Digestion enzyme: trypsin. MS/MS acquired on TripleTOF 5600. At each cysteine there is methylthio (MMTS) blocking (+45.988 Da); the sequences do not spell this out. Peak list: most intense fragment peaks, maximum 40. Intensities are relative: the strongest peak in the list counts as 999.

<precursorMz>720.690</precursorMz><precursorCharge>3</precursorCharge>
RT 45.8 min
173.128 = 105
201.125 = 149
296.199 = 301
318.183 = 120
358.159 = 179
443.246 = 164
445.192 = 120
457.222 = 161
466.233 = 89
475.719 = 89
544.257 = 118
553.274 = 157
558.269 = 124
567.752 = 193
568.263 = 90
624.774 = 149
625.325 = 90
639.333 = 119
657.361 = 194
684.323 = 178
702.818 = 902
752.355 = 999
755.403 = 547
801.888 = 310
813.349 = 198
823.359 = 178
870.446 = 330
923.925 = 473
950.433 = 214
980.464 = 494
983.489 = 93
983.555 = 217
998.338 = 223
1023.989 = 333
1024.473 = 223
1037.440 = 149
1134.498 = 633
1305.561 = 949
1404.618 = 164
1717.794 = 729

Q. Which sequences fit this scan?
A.
* LSLEDVVVGNPSHEMSGFSR: high

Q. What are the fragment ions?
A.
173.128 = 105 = a2
201.125 = 149 = b2
296.199 = 301 = b3-H2O
318.183 = 120 = none
358.159 = 179 = internal LED
443.246 = 164 = b4
445.192 = 120 = internal SLED
457.222 = 161 = internal LEDV
466.233 = 89 = y4
475.719 = 89 = y8²⁺
544.257 = 118 = none
553.274 = 157 = y5
558.269 = 124 = b5
567.752 = 193 = y10²⁺
568.263 = 90 = y10²⁺ iso1
624.774 = 149 = y11²⁺
625.325 = 90 = none
639.333 = 119 = b6-H2O
657.361 = 194 = b6
684.323 = 178 = y6
702.818 = 902 = y13²⁺
752.355 = 999 = y14²⁺
755.403 = 547 = none
801.888 = 310 = y15²⁺
813.349 = 198 = y7
823.359 = 178 = none
870.446 = 330 = none
923.925 = 473 = y17²⁺
950.433 = 214 = y8
980.464 = 494 = y18²⁺
983.489 = 93 = none
983.555 = 217 = none
998.338 = 223 = none
1023.989 = 333 = y19²⁺
1024.473 = 223 = none
1037.440 = 149 = y9
1134.498 = 633 = y10
1305.561 = 949 = y12
1404.618 = 164 = y13
1717.794 = 729 = y16

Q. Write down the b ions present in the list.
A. b2, b4, b5 and b6.